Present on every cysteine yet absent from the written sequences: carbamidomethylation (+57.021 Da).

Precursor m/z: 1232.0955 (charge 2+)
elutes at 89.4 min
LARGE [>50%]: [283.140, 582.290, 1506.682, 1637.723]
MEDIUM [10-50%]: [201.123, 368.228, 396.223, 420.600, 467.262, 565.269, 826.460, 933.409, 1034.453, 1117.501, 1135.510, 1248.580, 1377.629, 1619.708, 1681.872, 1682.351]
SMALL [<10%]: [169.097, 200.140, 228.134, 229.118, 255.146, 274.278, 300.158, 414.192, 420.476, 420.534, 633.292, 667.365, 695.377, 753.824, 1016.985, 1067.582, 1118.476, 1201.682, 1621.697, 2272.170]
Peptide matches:
#1 DIEQFYHTTIEEMPANIADLI 99%
Monoisotopic mass: 2462.1675 Da; Share of listed intensity explained: 74%; Neutral mass: 2462.176 Da
Annotation: internal PA = 169.097 | internal NI-CO = 200.140 | a2 = 201.123 | internal NI = 228.134 | b2 = 229.118 | internal PAN = 283.140 | internal IAD = 300.158 | internal PANI = 396.223 | internal PANIA = 467.262 | internal PANIAD = 582.290 | b5 = 633.292 | y8 = 826.460 | b7 = 933.409 | b17^2 = 1016.985 | b8 = 1034.453 | b9-H2O = 1117.501 | b9-NH3 = 1118.476 | b9 = 1135.510 | b10 = 1248.580 | b11 = 1377.629 | b12 = 1506.682 | b13-H2O = 1619.708 | b13 = 1637.723

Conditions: Species sampled: Drosophila melanogaster. Conditions of this sample: material: flight muscle. Digestion was done with trypsin. Instrument and fragmentation method: Q Exactive HF, HCD.